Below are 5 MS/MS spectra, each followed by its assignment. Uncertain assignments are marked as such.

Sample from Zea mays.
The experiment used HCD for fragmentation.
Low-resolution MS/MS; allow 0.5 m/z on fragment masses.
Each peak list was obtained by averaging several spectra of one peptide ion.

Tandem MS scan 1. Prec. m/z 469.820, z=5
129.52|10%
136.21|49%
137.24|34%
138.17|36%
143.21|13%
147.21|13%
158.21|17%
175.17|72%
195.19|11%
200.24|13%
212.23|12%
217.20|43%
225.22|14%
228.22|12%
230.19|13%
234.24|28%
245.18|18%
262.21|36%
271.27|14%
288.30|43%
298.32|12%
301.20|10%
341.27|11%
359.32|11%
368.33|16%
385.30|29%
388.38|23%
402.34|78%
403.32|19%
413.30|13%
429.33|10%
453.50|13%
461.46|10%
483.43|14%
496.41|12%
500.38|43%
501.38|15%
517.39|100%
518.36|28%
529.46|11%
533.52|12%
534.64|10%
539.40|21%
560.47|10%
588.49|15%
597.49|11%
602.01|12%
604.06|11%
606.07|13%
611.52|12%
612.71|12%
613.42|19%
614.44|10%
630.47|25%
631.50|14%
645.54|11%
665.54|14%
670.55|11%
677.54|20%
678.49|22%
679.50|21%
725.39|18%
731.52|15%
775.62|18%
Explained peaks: 175.17 -> y1 +R; 288.30 -> y2 +L; 402.34 -> y3 +N; 517.39 -> y4 +D; 630.47 -> y5 +L; 731.52 -> y6 +T; 262.21 -> b2 +FN; 529.46 -> b9 2+; 158.21 -> y1-NH3; 271.27 -> y2-NH3; 385.30 -> y3-NH3; 613.42 -> y5-NH3; 245.18 -> b2-NH3; 234.24 -> a2; 136.21 -> Y immonium; 403.32 -> y3 M+1; 518.36 -> y4 M+1; 631.50 -> y5 M+1
Candidate sequences:
- FNFSHGTHEYHQETLDNLR	0.99

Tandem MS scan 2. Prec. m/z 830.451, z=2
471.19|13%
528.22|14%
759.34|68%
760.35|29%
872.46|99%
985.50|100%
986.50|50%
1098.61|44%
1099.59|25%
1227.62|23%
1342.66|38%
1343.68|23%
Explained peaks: 759.34 -> y7; 872.46 -> y8 +L; 985.50 -> y9 +L; 1098.61 -> y10 +L; 1227.62 -> y11 +E; 1342.66 -> y12 +D; 760.35 -> y7 M+1; 986.50 -> y9 M+1; 1099.59 -> y10 M+1; 1343.68 -> y12 M+1
Candidate sequences:
- FGIDELLLDADLGLR	0.90

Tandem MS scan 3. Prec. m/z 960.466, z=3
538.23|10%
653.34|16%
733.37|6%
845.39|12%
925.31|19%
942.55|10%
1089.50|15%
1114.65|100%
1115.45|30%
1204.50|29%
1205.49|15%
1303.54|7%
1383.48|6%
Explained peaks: 845.39 -> y7; 1089.50 -> y9 +ED; 1204.50 -> y10 +D; 1303.54 -> y11 +V; 1114.65 -> y19 2+; 538.23 -> b10 2+; 942.55 -> y8-H2O; 1205.49 -> y10 M+1
Candidate sequences:
- GVPLWVPPVEDEEEVDEDLDELISR	0.60

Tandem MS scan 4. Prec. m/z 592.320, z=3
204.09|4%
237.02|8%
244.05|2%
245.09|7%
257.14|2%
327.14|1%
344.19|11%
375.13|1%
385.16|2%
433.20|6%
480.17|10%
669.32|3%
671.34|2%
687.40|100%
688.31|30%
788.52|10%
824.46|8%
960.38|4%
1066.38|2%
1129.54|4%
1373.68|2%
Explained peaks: 344.19 -> y7 2+; 1129.54 -> y11; 1373.68 -> y13 +PF; 788.52 -> y15 2+ +TT; 960.38 -> b9; 327.14 -> y3-H2O; 669.32 -> y7-H2O; 687.40 -> y7 or y13 2+
Candidate sequences:
- KATTPFEGQKPGTSGLR	0.90

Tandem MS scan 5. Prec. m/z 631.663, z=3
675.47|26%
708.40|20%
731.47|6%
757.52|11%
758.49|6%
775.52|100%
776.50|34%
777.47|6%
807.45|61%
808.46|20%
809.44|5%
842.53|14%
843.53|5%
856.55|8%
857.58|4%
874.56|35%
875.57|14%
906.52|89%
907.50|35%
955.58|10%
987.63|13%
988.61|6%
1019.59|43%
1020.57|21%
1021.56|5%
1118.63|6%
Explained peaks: 775.52 -> y9; 874.56 -> y10 +V; 987.63 -> y11 +L; 708.40 -> b6; 807.45 -> b7 +V; 906.52 -> b8 +V; 1019.59 -> b9 +L; 1118.63 -> b10 +V; 757.52 -> y9-H2O; 856.55 -> y10-H2O; 776.50 -> y9 M+1; 808.46 -> b7 M+1; 875.57 -> y10 M+1; 907.50 -> b8 M+1; 988.61 -> y11 M+1; 1020.57 -> b9 M+1
Candidate sequences:
- KM[Oxidation]ETSDVVLVTGATGGVGR	0.90